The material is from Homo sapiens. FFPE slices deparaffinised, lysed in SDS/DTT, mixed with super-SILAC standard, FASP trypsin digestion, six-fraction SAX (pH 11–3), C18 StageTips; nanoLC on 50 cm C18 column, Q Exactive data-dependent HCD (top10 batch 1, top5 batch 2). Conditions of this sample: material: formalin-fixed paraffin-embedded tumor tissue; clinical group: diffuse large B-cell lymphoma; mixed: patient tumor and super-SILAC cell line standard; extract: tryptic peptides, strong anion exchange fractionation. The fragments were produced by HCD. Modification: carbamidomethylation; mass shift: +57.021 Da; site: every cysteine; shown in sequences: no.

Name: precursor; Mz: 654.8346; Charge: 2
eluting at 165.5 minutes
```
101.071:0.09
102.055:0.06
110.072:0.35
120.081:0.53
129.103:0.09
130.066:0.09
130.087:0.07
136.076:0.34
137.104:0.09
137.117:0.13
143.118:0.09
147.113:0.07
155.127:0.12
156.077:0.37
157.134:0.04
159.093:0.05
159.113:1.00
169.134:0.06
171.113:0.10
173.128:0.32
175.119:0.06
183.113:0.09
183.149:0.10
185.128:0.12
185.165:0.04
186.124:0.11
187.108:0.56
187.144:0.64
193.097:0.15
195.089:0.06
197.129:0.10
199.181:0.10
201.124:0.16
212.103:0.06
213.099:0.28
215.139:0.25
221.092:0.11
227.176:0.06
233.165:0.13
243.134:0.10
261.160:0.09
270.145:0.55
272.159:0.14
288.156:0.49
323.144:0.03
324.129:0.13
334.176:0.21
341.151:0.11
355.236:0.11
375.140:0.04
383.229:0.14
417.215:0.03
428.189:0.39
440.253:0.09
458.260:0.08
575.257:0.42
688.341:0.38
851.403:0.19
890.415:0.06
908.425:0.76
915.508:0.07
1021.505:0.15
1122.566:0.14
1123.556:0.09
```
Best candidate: SVTLGYLFSQGH
Match confidence: almost certain
Modifications: none
Formula: C60H89N15O18
Monoisotopic mass: 1307.6510 Da
Precursor error: +2.8 ppm
Intensity explained: 83%
Bonds covered: 9 of 11
Source protein: Double-stranded RNA-specific adenosine deaminase (ADAR, P55265)
Location: 1064-1075
Observed mass: 1307.655 Da
Order taken from the database: S1-V2, S9-Q10
Peak annotations:
```
101.071:0.09 imm. Q
102.055:0.06 ?
110.072:0.35 imm. H
120.081:0.53 imm. F
129.103:0.09 ?
130.066:0.09 ?
130.087:0.07 ?
136.076:0.34 imm. Y
137.104:0.09 ?
137.117:0.13 ?
143.118:0.09 int. LG-CO
147.113:0.07 ?
155.127:0.12 ?
156.077:0.37 y1
157.134:0.04 ?
159.093:0.05 ?
159.113:1.00 a2
169.134:0.06 ?
171.113:0.10 int. LG
173.128:0.32 int. VT-CO
175.119:0.06 ?
183.113:0.09 int. VT-H2O
183.149:0.10 ?
185.128:0.12 ?
185.165:0.04 ?
186.124:0.11 ?
187.108:0.56 b2
187.144:0.64 int. TL-CO
193.097:0.15 int. GY-CO
195.089:0.06 y2-H2O
197.129:0.10 int. TL-H2O
199.181:0.10 ?
201.124:0.16 int. VT
212.103:0.06 ?
213.099:0.28 y2
215.139:0.25 int. TL
221.092:0.11 int. GY
227.176:0.06 ?
233.165:0.13 int. LF-CO
243.134:0.10 ?
261.160:0.09 int. LF
270.145:0.55 b3-H2O
272.159:0.14 int. TLG
288.156:0.49 b3
323.144:0.03 y3-H2O
324.129:0.13 y3-NH3
334.176:0.21 int. LGY
341.151:0.11 ?
355.236:0.11 ?
375.140:0.04 ?
383.229:0.14 b4-H2O
417.215:0.03 ?
428.189:0.39 y4
440.253:0.09 b5-H2O
458.260:0.08 b5
575.257:0.42 y5
688.341:0.38 y6
851.403:0.19 y7
890.415:0.06 y8-H2O
908.425:0.76 y8
915.508:0.07 ?
1021.505:0.15 y9
1122.566:0.14 y10
1123.556:0.09 ?
```